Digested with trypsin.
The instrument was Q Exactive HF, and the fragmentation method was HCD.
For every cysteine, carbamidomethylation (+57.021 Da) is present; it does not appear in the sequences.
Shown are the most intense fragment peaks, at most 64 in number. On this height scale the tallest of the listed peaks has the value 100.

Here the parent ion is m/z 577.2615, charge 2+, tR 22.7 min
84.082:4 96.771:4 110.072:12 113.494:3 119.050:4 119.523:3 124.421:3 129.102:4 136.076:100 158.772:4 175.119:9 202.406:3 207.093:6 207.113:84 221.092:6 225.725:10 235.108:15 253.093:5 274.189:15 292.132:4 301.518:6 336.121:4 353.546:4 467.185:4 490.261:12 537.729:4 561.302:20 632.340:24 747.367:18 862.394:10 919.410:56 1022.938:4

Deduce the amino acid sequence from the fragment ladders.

The 2+ precursor ion, m/z 577.2615, has neutral mass 1152.508 Da.

From a start of water plus a proton (19.018), the y ions read from the C-terminal end:
y1 175.119: +156.101 = R
y2 274.189: +99.070 = V
y4 490.261: +216.072 = possibly D + T, or E + S
y5 561.302: +71.041 = A
y6 632.340: +71.038 = A
y7 747.367: +115.027 = D
y8 862.394: +115.027 = D
y9 919.410: +57.016 = G
The gap from the last y ion to the whole peptide (MH+) is 234.11, which corresponds to possibly A + Y, or F + S, or H + P

b ladder as read from the N-terminus, with a proton (1.007) as the base:
b2 235.108: +234.101 = possibly A + Y, or F + S, or H + P
b3 292.132: +57.024 = G

What the steps support is <234.101>GDDAA<216.072>VR; they leave the rest open.

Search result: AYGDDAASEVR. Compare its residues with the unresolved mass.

- AY: calculated 234.100, observed 234.101
- SE: calculated 216.075, observed 216.072
Total: 1152.505 Da calculated, 1152.508 Da from the precursor.

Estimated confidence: 0.99
Marked peaks:
136.076: immonium Y
175.119: y1
207.113: a2
221.092: internal-YG
235.108: b2
274.189: y2
292.132: b3
336.121: internal-YGD
490.261: y4
561.302: y5
632.340: y6
747.367: y7
862.394: y8
919.410: y9